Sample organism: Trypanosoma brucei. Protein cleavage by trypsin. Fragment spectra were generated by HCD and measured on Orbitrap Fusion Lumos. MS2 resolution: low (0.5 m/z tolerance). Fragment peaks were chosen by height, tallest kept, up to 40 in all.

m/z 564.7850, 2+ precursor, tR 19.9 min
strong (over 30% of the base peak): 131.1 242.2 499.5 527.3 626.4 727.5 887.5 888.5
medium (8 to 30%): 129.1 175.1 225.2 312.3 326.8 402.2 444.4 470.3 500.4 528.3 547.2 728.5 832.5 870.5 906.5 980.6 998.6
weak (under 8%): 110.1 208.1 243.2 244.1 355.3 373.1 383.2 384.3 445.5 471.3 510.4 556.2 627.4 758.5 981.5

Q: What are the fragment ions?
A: 110.1 is immonium H, 175.1 is y_1, 225.2 is b_2-NH3, 242.2 is b_2, 312.3 is y_2, 355.3 is y_7-H2O^2+, 383.2 is y_3, 384.3 is b_3-H2O, 402.2 is b_3, 444.4 is y_8^2+, 470.3 is y_4, 499.5 is y_9-H2O^2+, 510.4 is y_5-NH3, 527.3 is y_5, 528.3 is y_5 iso1, 626.4 is y_6, 627.4 is y_6 iso1, 727.5 is y_7, 728.5 is y_7 iso1, 887.5 is y_8, 888.5 is y_8 iso1, 998.6 is y_9-NH3

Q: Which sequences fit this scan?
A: IQC(+57.02)TVGSAHR
Probability correct: 99%
Runners-up: none close

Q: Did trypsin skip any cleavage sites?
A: No, none.

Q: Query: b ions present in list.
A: b2 and b3.

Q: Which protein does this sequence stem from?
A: Uncharacterized protein (Tb09.160.0470, Q38FZ3), residues 297 to 306.

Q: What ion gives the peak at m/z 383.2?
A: The ion observed at m/z 383.2 is y_3. It represents the last 3 residues (AHR), charge 1+.